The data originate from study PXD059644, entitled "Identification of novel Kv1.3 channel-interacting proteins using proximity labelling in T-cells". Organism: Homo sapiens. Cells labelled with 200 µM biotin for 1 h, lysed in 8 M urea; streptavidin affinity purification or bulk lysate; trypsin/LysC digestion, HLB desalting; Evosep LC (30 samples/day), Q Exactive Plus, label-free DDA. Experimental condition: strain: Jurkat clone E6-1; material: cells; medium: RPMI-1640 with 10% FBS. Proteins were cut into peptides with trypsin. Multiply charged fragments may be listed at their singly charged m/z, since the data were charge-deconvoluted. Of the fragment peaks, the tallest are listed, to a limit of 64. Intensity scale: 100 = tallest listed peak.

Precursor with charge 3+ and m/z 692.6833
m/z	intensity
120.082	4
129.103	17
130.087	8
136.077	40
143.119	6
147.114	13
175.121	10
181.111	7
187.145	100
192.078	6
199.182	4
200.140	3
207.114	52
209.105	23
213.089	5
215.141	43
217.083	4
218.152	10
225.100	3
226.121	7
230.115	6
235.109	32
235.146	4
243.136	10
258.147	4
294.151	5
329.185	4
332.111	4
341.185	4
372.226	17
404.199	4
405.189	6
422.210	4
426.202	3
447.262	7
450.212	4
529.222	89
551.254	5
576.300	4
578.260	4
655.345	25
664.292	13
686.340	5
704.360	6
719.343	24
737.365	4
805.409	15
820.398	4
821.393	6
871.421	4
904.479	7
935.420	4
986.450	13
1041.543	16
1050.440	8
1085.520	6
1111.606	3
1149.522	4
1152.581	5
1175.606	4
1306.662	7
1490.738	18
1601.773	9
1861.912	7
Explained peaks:
ion	m/z
y1	147.114
y2	218.152
y4	447.262
y5	576.300
y6	704.360
y7	805.409
y8	904.479
y9	1041.543
y11	1306.662
y13	1490.738
y16	1861.912
b2	215.141
y1-H2O	129.103
y1-NH3	130.087
y2-H2O	200.140
y3-NH3	329.185
y10-NH3	1152.581
y13-NH3++	737.365
y14-H2O	1601.773
a2	187.145
internal PSHQ	450.212
internal PSHQHV	686.340
ID: TLLEEPSHQHVTQETQAK
Confidence: 99%
Formula: C88H142N26O32 | Theoretical neutral mass: 2075.0283 Da | Explained intensity: 39% | Backbone bonds with an ion: 11 of 17 | Protein match: Centrosome-associated protein 350 (CEP350, Q5VT06) | Measured neutral mass: 2075.028 Da | Order taken from the database: T1-L2, L3-E5, P6-S7, H8-Q9, T15-Q16